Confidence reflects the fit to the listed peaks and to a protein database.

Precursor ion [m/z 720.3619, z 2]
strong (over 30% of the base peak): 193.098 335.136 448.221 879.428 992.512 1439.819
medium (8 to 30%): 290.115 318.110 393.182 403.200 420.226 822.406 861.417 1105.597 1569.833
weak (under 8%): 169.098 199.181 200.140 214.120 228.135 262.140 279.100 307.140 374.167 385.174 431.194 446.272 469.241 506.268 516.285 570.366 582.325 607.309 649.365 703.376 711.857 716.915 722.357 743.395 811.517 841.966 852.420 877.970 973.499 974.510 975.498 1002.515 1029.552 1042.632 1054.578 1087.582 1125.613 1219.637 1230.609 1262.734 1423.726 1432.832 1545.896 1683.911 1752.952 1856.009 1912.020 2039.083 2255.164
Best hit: [+57.0215]-YNILGTNTIMDK (prob. 0.70); alternatively something unlisted (prob. 0.30)
Measured neutral mass: 1438.709 Da
Fragment assignments:
- b2, 335.136
- y8, 879.428
- y9, 992.512
- a1, 193.098
- b3, 448.221
- y10, 1105.597
- b2-NH3, 318.110
- y3, 393.182
- y8-H2O, 861.417
- a3, 420.226
- y7, 822.406
- y10-H2O, 1087.582
- y2, 262.140
- y5, 607.309
- y4, 506.268
- y9-H2O, 974.510
- b3-NH3, 431.194
- int(NI-CO), 200.140
- int(GTNT), 374.167
- a2, 307.140
- int(NI), 228.135
- precursor-NH3++, 711.857
- y11, 1219.637

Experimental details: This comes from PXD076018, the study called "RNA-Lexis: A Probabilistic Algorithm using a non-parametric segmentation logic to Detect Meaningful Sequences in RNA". Origin (species): Homo sapiens. The study presents a statistical segmentation method to find variable-length functional sequence motifs in long non-coding RNAs. Mass spectrometry was used to identify proteins bound in RNA pull-down assays with GC-rich motifs of the lncRNA SNHG14. Six pull-down samples were run. Protein cleavage by trypsin. The mass spectrometer used for acquisition was Orbitrap Exploris 480. These are deconvoluted peaks, so an ion of higher charge, the precursor included, can appear at its 1+ m/z.